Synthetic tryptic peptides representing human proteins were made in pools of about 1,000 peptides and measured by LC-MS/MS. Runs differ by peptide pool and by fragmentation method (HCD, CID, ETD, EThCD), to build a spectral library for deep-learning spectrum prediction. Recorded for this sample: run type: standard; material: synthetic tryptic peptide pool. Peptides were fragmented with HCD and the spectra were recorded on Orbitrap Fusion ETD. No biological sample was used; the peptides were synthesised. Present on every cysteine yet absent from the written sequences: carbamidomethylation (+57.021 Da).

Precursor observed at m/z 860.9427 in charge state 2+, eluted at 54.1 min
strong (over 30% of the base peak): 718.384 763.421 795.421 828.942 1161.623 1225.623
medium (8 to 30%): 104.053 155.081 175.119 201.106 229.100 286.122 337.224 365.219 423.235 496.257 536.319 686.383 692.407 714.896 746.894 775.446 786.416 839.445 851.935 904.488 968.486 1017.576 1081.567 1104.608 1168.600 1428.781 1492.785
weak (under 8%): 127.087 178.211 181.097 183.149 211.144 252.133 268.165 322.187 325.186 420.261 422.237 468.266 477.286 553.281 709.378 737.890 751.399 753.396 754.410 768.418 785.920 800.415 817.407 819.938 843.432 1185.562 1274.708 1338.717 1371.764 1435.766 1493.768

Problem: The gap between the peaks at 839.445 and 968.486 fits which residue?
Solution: Gap 129.041: glutamate (E), residue mass 129.043.

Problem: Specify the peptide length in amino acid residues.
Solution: The peptide has 16 residues.

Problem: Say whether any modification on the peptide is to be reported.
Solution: Yes, the peptide bears oxidation on M10.

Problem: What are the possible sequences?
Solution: MPGPLGSLEM(ox)GVLTFR 99%

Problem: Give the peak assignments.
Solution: {"imm. M": 104.053, "internal-PG-CO": 127.087, "internal-PG": 155.081, "y1": 175.119, "internal-PL-CO": 183.149, "a2": 201.106, "internal-PL": 211.144, "b2": 229.100, "internal-PGP": 252.133, "internal-GPL": 268.165, "b3": 286.122, "y2": 322.187, "internal-GPLG": 325.186, "internal-PGPL": 365.219, "internal-PGPLG": 422.237, "y3": 423.235, "a5": 468.266, "b5": 496.257, "y4": 536.319, "b6": 553.281, "y13-CH4SO++": 686.383, "y6": 692.407, "y13-H2O++": 709.378, "y14-CH4SO++": 714.896, "y13++": 718.384, "y14-H2O++": 737.890, "y14++": 746.894, "b8": 753.396, "y15-CH4SO++": 763.421, "y7-CH4SO": 775.446, "y15-H2O++": 786.416, "y15++": 795.421, "precursor-CH4SO++": 828.942, "y7": 839.445, "precursor-H2O++": 851.935, "y8-CH4SO": 904.488, "y8": 968.486, "y9-CH4SO": 1017.576, "y9": 1081.567, "y10-CH4SO": 1104.608, "y11-CH4SO": 1161.623, "y10": 1168.600, "b12": 1185.562, "y11": 1225.623, "y12-CH4SO": 1274.708, "y12": 1338.717, "y13-CH4SO": 1371.764, "y14-CH4SO": 1428.781, "y13": 1435.766, "y14": 1492.785, "y14 M+1": 1493.768}